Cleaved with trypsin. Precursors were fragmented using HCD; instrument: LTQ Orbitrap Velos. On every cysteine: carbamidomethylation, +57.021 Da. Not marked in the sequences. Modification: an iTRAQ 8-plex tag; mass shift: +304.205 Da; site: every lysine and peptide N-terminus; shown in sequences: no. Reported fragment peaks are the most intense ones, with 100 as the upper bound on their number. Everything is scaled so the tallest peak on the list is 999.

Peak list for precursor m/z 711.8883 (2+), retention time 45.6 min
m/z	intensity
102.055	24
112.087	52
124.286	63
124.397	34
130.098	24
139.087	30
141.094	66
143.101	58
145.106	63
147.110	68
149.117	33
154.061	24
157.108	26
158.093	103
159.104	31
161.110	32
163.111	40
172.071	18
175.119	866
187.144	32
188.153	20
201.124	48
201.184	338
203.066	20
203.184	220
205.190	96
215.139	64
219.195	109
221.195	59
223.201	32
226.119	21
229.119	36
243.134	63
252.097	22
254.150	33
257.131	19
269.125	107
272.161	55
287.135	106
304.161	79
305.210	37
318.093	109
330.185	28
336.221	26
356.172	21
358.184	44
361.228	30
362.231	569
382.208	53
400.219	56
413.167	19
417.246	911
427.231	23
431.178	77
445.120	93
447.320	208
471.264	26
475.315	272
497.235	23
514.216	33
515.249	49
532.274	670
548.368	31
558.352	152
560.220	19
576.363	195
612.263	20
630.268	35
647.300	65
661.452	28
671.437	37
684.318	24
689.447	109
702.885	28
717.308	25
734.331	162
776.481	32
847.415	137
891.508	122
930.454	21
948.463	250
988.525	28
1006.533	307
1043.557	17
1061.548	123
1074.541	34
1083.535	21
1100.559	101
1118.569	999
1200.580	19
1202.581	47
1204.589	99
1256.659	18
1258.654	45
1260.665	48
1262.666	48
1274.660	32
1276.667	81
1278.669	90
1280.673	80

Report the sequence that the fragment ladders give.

Precursor m/z 711.8883, charge 2+, neutral mass 1421.762 Da.

Here is the y series, read from the C-terminus and starting from water plus a proton (19.018):
y1 175.119: +156.101 = R
y2 304.161: +129.042 = E
y3 417.246: +113.085 = L/I
y4 532.274: +115.028 = D
y5 647.300: +115.026 = D
y6 734.331: +87.031 = S
y7 847.415: +113.084 = L/I
y8 948.463: +101.048 = T
y9 1061.548: +113.085 = L/I
From: last y ion; to: whole peptide (MH+); difference: 361.22 = G with the terminal +304.21

b series, N-terminal residue first, counted from a proton (1.007):
b1 362.231: +361.224 = G with the terminal +304.21
b2 475.315: +113.084 = L/I
b3 576.363: +101.048 = T
b4 689.447: +113.084 = L/I
b5 776.481: +87.034 = S
b6 891.508: +115.027 = D
b7 1006.533: +115.025 = D
Last b -> MH+ - H2O (whole peptide): 398.23 = an unresolved gap

It matches GLTLSDDLER, which is 1421.767 Da by calculation. These steps cannot tell L from I.

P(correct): 99%
Identified fragments: y3 = 417.246 | y1 = 175.119 | y4 = 532.274 | b1 = 362.231 | b7 = 1006.533 | b2 = 475.315 | y8 = 948.463 | a2 = 447.320 | b3 = 576.363 | y6 = 734.331 | b3-H2O = 558.352 | y7 = 847.415 | y9 = 1061.548 | b6 = 891.508 | SDD internal = 318.093 | b4 = 689.447 | y2-NH3 = 287.135 | y1-NH3 = 158.093 | y2 = 304.161 | LSDD internal = 431.178 | y5 = 647.300 | LT internal = 215.139 | LE internal = 243.134 | y3-NH3 = 400.219 | immonium R-NH3 = 112.087 | y4-NH3 = 515.249 | LS internal = 201.124 | whole tag = 305.210 | b4-H2O = 671.437 | DL internal = 229.119 | y5-NH3 = 630.268 | LT-CO internal = 187.144 | b5 = 776.481 | a3 = 548.368 | precursor-H2O²⁺ = 702.885 | b7-H2O = 988.525 | a4 = 661.452 | y1-H2O = 157.108 | y6-NH3 = 717.308 | immonium E = 102.055 | y8-H2O = 930.454 | SD internal = 203.066